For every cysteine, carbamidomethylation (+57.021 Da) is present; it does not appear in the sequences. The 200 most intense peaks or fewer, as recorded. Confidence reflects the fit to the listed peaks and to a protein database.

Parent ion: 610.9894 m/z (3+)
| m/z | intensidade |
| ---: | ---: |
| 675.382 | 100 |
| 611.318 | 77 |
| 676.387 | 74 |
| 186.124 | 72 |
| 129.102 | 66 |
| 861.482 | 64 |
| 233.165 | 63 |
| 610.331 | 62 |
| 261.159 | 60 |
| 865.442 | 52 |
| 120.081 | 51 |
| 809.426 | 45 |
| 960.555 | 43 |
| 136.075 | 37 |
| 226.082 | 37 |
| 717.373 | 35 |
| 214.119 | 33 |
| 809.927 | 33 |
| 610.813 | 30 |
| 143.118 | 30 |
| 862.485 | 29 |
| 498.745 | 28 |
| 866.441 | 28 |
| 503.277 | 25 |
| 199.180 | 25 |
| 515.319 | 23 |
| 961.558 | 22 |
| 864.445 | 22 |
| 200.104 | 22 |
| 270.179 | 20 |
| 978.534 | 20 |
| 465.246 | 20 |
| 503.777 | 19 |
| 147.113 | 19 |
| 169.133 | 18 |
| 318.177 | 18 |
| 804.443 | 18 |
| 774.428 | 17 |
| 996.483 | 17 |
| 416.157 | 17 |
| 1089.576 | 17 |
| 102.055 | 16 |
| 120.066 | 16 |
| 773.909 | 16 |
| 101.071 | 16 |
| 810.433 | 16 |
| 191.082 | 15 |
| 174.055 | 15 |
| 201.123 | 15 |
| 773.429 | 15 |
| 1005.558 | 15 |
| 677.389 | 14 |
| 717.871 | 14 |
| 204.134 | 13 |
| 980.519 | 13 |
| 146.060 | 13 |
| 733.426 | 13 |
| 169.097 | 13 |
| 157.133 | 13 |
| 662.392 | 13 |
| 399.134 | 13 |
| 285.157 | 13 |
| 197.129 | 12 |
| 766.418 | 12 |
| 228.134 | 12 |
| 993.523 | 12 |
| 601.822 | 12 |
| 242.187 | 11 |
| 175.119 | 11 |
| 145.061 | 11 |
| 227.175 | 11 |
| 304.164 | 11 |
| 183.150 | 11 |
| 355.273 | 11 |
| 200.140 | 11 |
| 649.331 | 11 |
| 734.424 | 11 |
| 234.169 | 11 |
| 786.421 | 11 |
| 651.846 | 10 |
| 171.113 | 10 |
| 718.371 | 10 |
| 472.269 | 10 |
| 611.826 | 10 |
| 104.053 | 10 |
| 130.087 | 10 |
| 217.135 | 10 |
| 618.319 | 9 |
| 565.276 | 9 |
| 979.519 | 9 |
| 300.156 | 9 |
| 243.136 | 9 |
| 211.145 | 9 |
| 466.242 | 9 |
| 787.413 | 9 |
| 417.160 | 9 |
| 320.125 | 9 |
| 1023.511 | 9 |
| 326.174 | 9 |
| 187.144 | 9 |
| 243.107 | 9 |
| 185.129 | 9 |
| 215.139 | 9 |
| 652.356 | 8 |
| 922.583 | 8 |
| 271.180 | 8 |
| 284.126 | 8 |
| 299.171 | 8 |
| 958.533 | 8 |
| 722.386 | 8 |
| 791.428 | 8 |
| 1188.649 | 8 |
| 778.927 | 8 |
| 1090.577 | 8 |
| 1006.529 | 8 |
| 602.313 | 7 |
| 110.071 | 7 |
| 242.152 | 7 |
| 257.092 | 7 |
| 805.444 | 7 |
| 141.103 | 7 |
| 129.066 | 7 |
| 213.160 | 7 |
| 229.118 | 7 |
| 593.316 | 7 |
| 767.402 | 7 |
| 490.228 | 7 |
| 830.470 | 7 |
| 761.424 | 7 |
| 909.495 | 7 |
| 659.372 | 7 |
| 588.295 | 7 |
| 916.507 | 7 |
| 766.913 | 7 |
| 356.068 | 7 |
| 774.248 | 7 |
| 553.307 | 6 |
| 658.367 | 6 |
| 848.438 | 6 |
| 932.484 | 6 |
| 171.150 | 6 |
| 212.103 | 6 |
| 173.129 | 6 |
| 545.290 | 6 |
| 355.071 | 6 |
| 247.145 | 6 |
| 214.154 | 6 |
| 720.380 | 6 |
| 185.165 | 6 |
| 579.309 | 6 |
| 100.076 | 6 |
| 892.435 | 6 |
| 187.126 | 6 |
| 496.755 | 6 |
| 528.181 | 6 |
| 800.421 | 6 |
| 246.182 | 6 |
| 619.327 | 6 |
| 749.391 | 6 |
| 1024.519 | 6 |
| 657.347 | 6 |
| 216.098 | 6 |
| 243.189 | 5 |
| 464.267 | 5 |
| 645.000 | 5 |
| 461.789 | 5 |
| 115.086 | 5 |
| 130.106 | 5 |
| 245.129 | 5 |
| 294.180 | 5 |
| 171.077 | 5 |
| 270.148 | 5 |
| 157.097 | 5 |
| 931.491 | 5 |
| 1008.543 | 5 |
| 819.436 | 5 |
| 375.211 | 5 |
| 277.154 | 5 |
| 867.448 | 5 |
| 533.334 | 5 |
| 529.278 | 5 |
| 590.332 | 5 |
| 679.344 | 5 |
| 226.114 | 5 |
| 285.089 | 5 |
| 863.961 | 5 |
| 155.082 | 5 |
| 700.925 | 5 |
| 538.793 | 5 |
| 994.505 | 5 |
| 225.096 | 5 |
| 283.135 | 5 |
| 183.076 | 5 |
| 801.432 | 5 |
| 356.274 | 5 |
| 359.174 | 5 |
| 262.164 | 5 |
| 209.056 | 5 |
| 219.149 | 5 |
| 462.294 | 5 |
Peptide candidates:
* NVALMNVMQLVKGEER, 99%
Elemental formula: C77H135N23O24S2
Monoisotopic mass: 1829.9492 Da
Precursor error: -1.5 ppm
Observed mass: 1829.946 Da
Fragment annotation:
186.12	a(2)+
809.43	y(14)++
717.37	y(12)++
214.12	b(2)+
809.93	y(14)++ isotope
1089.58	y(9)+
102.06	immonium E
773.91	y(13)++
101.07	immonium Q
810.43	y(14)++ 2nd isotope
717.87	y(12)++ isotope
285.16	b(3)+
175.12	y(1)+
304.16	y(2)+
651.85	y(11)++
718.37	y(12)++ 2nd isotope
104.05	immonium M
618.32	y(5)+
958.53	y(8)+
1188.65	y(10)+
1090.58	y(9)+ isotope
490.23	y(4)+
830.47	y(7)+
545.29	y(9)++
187.13	a(2)+ isotope
800.42	y(14)-H2O++
619.33	y(5)+ isotope
529.28	b(5)+
Further peaks fit a co-eluting peptide: IFVGAAFPATVK, 2+, precursor 610.86. Ions: y(1)+ 147.11, y(2)+ 246.18, b(2)+ 261.16, y(5)+ 515.32, y(6)+ 662.39, y(7)+ 733.43, y(9)+ 861.48, y(10)+ 960.56

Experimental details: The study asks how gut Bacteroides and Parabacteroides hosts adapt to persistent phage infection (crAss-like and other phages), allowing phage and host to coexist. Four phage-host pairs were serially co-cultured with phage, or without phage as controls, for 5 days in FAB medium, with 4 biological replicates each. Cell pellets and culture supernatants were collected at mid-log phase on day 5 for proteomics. Digest: trypsin. The spectra come from Orbitrap Exploris 480, and fragmentation was by HCD.